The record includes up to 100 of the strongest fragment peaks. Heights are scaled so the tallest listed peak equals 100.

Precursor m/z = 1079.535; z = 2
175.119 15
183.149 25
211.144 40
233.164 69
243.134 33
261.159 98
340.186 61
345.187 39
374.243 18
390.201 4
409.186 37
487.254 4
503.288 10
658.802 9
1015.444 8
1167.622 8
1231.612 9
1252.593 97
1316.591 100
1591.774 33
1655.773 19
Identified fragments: y1 +R 175.12, y3 +SM(ox) 409.19, y9 1015.44, y12 +PGF 1316.59, y12++ 658.80, y15 +PLE 1655.77, b2 +FI 261.16, b3 +I 374.24, b4 +E 503.29, y3-CH4SO 345.19, y12-CH4SO 1252.59, y15-CH4SO 1591.77, a2 233.16, int PL-CO 183.15, int PL 211.14, int IE 243.13, int IEP 340.19
Candidate peptides:
  FIIEPLEPGFGYTLGN(deam)SM(ox)R (confidence 0.90)
Modifications: deamidation on N16 and oxidation on M18
Precursor neutral mass: 2157.055 Da
Stretches of unproven order: F1-I2, P5-E7, P8-F10, G11-N16, S17-M18

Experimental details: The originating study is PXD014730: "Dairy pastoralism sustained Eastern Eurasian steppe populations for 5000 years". The sample: organism: Homo sapiens (ancient); material: dental calculus; extract: demineralized, SP3 protein extraction. The digest was prepared with trypsin. For these measurements the instrument was Q Exactive.